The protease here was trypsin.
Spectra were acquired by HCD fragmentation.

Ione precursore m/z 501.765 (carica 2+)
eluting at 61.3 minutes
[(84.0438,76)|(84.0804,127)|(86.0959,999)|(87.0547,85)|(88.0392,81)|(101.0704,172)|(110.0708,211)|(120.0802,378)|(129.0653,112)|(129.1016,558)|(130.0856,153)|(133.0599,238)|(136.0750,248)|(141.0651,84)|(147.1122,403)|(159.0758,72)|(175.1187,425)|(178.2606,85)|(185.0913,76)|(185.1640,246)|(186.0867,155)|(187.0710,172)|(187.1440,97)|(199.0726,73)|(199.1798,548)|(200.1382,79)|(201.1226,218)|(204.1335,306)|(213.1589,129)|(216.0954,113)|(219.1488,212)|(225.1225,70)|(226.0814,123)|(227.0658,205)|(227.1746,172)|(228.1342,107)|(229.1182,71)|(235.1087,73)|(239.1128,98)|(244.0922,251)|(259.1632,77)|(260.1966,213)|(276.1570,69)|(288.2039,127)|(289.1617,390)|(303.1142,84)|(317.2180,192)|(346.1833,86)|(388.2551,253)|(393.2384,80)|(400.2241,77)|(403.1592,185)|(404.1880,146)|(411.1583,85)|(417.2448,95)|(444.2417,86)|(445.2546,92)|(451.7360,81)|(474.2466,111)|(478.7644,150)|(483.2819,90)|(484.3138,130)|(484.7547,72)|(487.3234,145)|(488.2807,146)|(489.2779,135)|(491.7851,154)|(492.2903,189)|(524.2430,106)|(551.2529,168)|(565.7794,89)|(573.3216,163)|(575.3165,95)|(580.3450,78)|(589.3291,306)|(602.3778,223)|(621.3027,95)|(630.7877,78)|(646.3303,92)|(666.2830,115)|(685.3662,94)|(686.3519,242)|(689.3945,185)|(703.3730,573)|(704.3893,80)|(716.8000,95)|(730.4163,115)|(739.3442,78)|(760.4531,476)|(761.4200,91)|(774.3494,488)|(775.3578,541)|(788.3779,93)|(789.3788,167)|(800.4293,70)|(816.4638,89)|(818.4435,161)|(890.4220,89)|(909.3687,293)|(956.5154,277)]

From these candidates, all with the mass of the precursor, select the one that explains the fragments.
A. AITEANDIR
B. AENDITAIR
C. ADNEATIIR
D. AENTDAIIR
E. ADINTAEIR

Answer: E, ADINTAEIR. Ion types: b and y; matched: 2 for A, 2 for B, 4 for C, 2 for D and 8 for E.

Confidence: 99%
Assigned peaks:
84.0438	Imm-E-H2O
86.0959	Imm-L/I
87.0547	Imm-N
88.0392	Imm-D
159.0758	a(2)+
175.1187	y(1)+
187.0710	b(2)+
288.2039	y(2)+
417.2448	y(3)+
488.2807	y(4)+
589.3291	y(5)+
685.3662	y(6)-H2O+
686.3519	y(6)-NH3+
703.3730	y(6)+
816.4638	y(7)+